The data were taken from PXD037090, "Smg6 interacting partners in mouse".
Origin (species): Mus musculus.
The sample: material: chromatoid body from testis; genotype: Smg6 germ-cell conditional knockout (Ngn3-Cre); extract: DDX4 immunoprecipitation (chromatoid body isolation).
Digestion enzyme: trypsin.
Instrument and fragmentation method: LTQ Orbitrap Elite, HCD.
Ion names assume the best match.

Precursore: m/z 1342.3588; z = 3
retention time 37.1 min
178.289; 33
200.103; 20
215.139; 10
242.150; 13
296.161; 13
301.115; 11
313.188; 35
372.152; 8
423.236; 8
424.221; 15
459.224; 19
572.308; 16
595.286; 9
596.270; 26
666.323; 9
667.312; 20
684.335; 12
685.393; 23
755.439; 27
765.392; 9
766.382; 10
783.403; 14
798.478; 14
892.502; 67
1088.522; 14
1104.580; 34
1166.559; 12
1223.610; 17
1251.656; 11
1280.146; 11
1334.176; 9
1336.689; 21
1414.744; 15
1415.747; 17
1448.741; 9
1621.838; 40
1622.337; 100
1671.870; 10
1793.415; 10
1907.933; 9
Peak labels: 755.44 y(6) | 892.50 y(7) | 1104.58 y(9) | 1251.66 y(10) | 1088.52 y(19)(2+) | 1166.56 y(21)(2+) | 1621.84 y(29)(2+) | 200.10 b(2) | 313.19 b(3) | 684.34 b(7) | 783.40 b(8) | 296.16 b(3)-NH3 | 423.24 b(4)-H2O | 424.22 b(4)-NH3 | 595.29 b(6)-H2O | 596.27 b(6)-NH3 | 666.32 b(7)-H2O | 667.31 b(7)-NH3 | 765.39 b(8)-H2O | 766.38 b(8)-NH3 | 1223.61 b(12)-H2O | 1336.69 precursor-NH3(3+) | 242.15 LQ internal | 301.12 QGD internal | 372.15 QGDA internal | 459.22 PVFD internal | 572.31 PVFDL internal | 685.39 PVFDLL internal | 1622.34 y(29)(2+) isotope
Putative peptide: QALQGDAVPVFDLLILGVGPDGHTC[+57.0215]SLFPDHPLLQER
Confidence: 0.90
Mass error: +0.7 ppm
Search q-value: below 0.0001
Taxon: Mus musculus